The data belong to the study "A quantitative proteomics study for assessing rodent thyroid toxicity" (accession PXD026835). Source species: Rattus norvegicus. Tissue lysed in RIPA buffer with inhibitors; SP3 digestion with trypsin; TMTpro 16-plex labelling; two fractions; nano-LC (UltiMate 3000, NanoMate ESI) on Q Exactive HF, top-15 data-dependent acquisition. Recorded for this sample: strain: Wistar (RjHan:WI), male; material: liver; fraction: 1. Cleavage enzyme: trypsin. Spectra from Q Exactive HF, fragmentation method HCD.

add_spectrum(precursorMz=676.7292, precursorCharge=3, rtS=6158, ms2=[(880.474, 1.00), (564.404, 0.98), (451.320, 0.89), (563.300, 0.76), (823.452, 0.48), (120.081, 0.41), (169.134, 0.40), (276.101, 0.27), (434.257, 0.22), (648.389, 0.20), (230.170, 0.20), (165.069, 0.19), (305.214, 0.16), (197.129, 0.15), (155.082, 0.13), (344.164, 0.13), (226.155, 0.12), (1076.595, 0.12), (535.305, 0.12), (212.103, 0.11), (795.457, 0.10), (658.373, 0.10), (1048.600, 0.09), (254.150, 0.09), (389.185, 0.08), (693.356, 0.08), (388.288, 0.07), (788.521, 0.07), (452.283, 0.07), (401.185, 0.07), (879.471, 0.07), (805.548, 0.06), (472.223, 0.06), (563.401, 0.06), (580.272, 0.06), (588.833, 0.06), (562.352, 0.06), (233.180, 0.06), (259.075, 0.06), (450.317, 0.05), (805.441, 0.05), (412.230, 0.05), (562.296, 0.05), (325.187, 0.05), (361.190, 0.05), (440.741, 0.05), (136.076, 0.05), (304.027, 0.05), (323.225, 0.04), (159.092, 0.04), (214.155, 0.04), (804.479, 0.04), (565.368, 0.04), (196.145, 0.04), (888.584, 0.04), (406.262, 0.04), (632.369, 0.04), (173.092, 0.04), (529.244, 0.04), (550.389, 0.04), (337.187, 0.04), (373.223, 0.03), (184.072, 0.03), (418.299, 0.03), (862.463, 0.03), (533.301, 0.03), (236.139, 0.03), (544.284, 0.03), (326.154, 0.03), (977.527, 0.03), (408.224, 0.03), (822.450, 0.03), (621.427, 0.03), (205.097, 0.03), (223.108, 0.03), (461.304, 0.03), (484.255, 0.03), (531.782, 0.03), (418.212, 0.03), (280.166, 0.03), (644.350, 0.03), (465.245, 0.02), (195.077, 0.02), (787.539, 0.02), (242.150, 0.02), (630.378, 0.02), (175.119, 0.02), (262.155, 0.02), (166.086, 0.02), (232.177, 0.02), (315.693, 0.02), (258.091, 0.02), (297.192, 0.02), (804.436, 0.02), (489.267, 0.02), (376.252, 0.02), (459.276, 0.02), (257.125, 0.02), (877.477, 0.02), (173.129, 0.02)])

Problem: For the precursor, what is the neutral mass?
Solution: The expression (m/z − 1.00728) × 3 evaluates to 2027.166 Da.

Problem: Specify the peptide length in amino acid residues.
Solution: Its length is 12 residues.

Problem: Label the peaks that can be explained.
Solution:
451.32  y(1)
564.40  y(2)
805.55  y(4)
434.26  b(1)
563.30  b(2)
823.45  b(4)
880.47  b(5)
977.53  b(6)
1076.60  b(7)
787.54  y(4)-H2O
788.52  y(4)-NH3
888.58  y(5)-CH4SO
658.37  b(3)-H2O
805.44  b(4)-H2O
862.46  b(5)-H2O
406.26  a(1)
535.31  a(2)
648.39  a(3)
795.46  a(4)
1048.60  a(7)
155.08  int(GP)
169.13  int(PV-CO)
197.13  int(PV)
205.10  int(FG)
214.16  int(QI-CO)
242.15  int(QI)
254.15  int(GPV)
276.10  int(M(+15.99)Q)
344.16  int(PVM(+15.99))
389.19  int(M(+15.99)QI)
401.19  int(GPVM(+15.99))
472.22  int(PVM(+15.99)Q)
120.08  imm(F)
305.21  whole tag

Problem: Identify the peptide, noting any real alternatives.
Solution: (+304.21)-EEIFGPVM(+15.99)QILK(+304.21)
Confidence: 99%
Lower-ranked matches: nothing close